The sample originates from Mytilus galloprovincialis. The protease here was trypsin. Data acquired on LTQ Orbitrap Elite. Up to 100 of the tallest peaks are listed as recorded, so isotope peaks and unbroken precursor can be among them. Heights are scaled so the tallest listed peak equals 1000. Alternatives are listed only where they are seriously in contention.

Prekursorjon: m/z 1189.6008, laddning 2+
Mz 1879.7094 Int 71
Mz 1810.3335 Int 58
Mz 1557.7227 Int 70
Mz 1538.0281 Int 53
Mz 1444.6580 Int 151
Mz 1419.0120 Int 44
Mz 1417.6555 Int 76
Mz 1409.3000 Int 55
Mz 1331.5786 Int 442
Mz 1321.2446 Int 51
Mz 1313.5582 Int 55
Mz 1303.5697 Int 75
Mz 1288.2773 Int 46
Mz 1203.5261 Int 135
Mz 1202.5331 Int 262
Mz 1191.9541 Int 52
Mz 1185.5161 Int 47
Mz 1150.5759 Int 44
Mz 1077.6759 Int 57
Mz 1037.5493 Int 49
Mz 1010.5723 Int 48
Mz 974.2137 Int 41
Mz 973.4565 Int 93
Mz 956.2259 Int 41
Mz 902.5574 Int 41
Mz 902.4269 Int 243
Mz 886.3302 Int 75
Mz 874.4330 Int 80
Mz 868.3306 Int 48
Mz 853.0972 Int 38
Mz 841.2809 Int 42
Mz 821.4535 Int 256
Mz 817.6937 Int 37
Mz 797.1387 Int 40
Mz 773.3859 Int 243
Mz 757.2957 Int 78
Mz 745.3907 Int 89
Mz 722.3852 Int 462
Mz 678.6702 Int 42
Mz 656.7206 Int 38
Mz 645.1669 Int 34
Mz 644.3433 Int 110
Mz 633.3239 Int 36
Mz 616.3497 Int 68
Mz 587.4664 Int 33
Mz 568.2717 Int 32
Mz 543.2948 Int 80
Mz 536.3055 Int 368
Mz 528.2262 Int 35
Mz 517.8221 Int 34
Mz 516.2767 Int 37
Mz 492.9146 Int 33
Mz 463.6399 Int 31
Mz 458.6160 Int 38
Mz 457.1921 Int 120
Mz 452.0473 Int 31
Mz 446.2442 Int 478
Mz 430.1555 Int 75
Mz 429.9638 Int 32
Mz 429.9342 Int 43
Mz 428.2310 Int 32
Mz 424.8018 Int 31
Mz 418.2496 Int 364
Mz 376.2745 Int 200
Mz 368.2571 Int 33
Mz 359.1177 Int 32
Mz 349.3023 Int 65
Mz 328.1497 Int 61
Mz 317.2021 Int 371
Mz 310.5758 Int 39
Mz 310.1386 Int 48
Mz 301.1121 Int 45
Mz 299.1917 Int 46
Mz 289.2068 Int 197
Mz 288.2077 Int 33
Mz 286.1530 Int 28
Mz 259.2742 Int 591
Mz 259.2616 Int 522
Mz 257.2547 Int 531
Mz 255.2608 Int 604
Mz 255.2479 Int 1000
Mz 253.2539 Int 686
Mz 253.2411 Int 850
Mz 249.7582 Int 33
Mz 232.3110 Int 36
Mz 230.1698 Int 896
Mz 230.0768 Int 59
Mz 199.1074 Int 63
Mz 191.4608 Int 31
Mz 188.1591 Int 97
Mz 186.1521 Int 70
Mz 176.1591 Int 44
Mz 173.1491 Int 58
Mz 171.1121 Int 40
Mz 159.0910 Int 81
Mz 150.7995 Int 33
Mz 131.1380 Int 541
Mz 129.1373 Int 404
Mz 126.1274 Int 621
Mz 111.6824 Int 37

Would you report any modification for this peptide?
Yes - a TMT 6/10/11-plex tag on the N-terminus, carbamidomethylation on C15 and a TMT 6/10/11-plex tag on K16.

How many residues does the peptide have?
The peptide is 16 residues long.

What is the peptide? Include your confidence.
{"[+229.1629]-SEPTEEANDELIVWC[+57.0215]K[+229.1629]": "99%"}

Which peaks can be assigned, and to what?
126.13 tag reporter, 129.14 tag reporter, 131.14 tag reporter, 159.09 immonium W, 230.17 whole tag, 289.21 a1, 301.11 internal AND, 310.14 internal EPT-H2O, 317.20 b1, 328.15 internal EPT, 359.12 internal NDE, 376.27 y1, 418.25 a2, 428.23 b2-H2O, 430.16 internal EAND, 446.24 b2, 457.19 internal EPTE, 528.23 internal PTEEA, 536.31 y2, 543.29 b3, 616.35 a4, 644.34 b4, 722.39 y3, 745.39 a5, 773.39 b5, 821.45 y4, 874.43 a6, 902.43 b6, 973.46 b7, 1185.52 b9-NH3, 1202.53 b9, 1203.53 b9 M+1, 1313.56 b10-H2O, 1331.58 b10, 1444.66 b11

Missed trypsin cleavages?
None present.

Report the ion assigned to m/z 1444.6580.
What appears at m/z 1444.6580 is b11, namely the first 11 residues (SEPTEEANDEL), charge 1+.

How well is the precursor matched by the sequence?
The computed m/z is 1189.6011; the error is therefore -0.3 ppm.

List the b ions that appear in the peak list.
b1, b2, b3, b4, b5, b6, b7, b9, b10 and b11.